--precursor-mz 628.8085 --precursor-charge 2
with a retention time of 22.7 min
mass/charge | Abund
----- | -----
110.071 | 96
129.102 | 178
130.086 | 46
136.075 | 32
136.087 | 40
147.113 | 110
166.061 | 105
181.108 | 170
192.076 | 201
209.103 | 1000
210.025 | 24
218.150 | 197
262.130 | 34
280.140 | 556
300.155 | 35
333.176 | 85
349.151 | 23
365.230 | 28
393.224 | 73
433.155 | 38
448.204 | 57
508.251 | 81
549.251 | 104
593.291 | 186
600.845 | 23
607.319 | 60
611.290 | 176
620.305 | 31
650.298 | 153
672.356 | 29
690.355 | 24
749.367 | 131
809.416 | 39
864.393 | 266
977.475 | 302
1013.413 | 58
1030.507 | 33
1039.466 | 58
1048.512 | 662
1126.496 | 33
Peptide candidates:
1. AHAIDVTTDDAK - 99%
Mods: none
Formula: C52H85N15O21
Calculated mass: 1255.6044 Da
Mass error: -1.6 ppm
Explained intensity: 86%
Bond coverage: 11 of 11
Neutral mass: 1255.602 Da
Residues the ladder does not order: none
Matched peaks: 110.071 imm H; 129.102 y1-18; 130.086 y1-17; 147.113 y1; 181.108 a2; 209.103 b2; 218.150 y2; 262.130 b3-18; 280.140 b3; 300.155 int(AID); 333.176 y3; 365.230 a4; 393.224 b4; 433.155 int(TTDD); 448.204 y4; 508.251 b5; 549.251 y5; 593.291 y11^2; 607.319 b6; 650.298 y6; 690.355 b7-18; 749.367 y7; 809.416 b8; 864.393 y8; 977.475 y9; 1030.507 y10-18; 1039.466 b10; 1048.512 y10

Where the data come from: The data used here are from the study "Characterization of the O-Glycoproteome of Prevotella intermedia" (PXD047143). The sample comes from Prevotella intermedia ATCC 25611 = DSM 20706. Conditions of this sample: strain: ATCC 25611. The proteins had been digested by trypsin. The instrument in this experiment was Orbitrap Fusion Lumos.